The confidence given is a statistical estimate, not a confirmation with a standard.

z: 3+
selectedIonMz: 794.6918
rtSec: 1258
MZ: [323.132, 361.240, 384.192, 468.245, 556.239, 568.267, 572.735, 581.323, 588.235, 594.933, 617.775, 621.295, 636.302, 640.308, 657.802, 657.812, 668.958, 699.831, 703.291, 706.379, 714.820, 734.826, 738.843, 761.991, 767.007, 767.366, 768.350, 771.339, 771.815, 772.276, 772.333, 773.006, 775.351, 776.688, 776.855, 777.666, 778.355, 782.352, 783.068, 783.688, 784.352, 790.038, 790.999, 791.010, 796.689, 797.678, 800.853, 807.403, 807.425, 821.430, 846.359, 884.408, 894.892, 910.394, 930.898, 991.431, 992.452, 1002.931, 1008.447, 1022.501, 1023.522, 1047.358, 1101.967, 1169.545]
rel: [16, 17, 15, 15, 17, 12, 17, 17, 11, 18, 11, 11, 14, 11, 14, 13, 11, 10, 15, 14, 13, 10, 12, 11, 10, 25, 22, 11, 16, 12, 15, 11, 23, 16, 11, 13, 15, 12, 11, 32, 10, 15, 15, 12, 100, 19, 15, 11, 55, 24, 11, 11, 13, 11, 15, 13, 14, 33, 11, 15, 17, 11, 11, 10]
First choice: no reliable match

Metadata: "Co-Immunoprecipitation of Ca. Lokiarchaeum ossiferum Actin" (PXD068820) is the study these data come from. Organism(s): Candidatus Lokiarchaeum ossiferum. The sample: material: formaldehyde-crosslinked cell lysate; treatment: anti-Lokiactin antibody pull-down; extract: immunoprecipitation, on-bead digest. Enzyme: trypsin. The measurements were made on timsTOF HT.